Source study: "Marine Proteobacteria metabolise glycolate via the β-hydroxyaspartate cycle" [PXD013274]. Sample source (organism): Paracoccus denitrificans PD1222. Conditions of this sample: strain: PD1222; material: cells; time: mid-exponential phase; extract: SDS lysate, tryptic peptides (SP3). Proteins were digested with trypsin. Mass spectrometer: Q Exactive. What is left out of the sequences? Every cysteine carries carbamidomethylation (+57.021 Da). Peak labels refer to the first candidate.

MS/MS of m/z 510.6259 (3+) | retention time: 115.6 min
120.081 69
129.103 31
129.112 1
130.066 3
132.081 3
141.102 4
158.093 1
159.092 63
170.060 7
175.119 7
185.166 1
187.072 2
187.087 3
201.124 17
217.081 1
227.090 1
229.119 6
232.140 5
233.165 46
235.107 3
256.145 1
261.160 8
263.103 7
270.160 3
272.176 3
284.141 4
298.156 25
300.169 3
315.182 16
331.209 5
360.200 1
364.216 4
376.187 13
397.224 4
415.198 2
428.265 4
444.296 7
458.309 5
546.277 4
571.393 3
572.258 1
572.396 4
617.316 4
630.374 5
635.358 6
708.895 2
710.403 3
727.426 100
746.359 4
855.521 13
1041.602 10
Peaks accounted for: {"y(1)": 175.119, "y(2)": 232.140, "y(3)": 331.209, "y(4)": 444.296, "y(5)": 630.374, "y(6)": 727.426, "y(6)++": 364.216, "y(7)": 855.521, "y(7)++": 428.265, "y(8)": 1041.602, "y(10)++": 635.358, "y(11)++": 708.895, "b(2)": 261.160, "b(3)": 376.187, "y(1)-NH3": 158.093, "y(6)-NH3": 710.403, "a(2)": 233.165, "internal DI-CO": 201.124, "internal DI": 229.119, "internal FD-CO": 235.107, "internal PW-CO": 256.145, "internal FD": 263.103, "internal IW-CO": 272.176, "internal PW": 284.141, "internal IW": 300.169, "internal WK": 315.182, "internal PWL": 397.224, "internal DIW": 415.198, "Imm-F": 120.081, "Imm-R": 129.112, "Imm-W": 159.092}
Proposed sequence: LFDIWKPWLVGR, firm, 99%
PTMs: none | Intensity explained: 80% | Protein: Phosphatidylglycerophosphatase A (Pden_3666, A1B889) | Species: Paracoccus denitrificans | Measured neutral mass: 1528.856 Da | Residues whose order the peaks leave open: none